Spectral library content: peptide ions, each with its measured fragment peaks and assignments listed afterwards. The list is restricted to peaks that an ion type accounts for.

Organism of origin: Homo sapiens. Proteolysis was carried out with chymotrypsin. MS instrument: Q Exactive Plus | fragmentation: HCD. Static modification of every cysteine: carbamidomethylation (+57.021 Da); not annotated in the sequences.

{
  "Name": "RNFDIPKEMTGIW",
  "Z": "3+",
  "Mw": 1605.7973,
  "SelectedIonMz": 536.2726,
  "peaks": [[104.053,4,"immonium M"],[120.081,6,"immonium F"],[159.091,30,"immonium W"],[187.086,3,"y1-H2O"],[205.097,90,"y1"],[226.155,8,"int. PK"],[233.095,6,"int. MT"],[290.116,4,"int. MTG"],[418.221,3,"b3"],[486.234,4,"int. PKEM"],[491.758,8,"b8-H2O 2+"],[500.764,7,"b8 2+"],[516.219,4,"b4-NH3"],[533.246,100,"b4"],[566.283,3,"b9 2+"],[636.316,4,"b11-H2O 2+"],[644.306,12,"int. PKEMTG"],[646.330,98,"b5"],[692.851,3,"b12-H2O 2+"],[743.385,5,"b6"],[871.477,10,"b7"],[1000.521,7,"b8"]]
}
Confidence: 99%